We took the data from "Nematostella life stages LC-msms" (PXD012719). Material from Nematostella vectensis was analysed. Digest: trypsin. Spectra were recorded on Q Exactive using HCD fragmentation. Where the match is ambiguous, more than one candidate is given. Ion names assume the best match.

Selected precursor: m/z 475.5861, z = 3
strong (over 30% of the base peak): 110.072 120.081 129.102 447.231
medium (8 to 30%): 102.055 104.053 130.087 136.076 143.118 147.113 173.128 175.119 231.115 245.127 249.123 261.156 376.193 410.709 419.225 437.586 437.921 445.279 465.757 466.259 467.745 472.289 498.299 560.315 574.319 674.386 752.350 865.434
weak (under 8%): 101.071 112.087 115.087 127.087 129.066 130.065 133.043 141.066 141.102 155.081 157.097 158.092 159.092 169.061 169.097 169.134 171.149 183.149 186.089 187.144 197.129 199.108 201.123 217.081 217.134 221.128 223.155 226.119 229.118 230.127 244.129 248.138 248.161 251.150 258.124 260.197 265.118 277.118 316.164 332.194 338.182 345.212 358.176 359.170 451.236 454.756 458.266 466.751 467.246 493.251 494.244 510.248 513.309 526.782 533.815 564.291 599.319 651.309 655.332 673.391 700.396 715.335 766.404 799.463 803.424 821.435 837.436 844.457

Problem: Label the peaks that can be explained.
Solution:
y1 +R	175.119
y3 +NS	376.193
y4 +A	447.231
y5 +I	560.315
y8 +GNL	844.457
y10++ +HA	526.782
b2 +AG	129.066
b5 +MIH	510.248
b8 +AGN	752.350
b9 +L	865.434
y1-NH3	158.092
y2-NH3	245.127
y3-NH3	359.170
y11-H2O++	574.319
a2	101.071
a9	837.436
imm. M	104.053
imm. H	110.072
imm. R-NH3	112.087

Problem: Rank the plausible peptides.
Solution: AGMIHAGNLIANSR
How sure: 0.99

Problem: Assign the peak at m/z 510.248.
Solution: It is b5 at m/z 510.248: the first 5 residues (AGMIH), charge 1+.

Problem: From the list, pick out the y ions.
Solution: y1, y3, y4, y5, y8 and y10.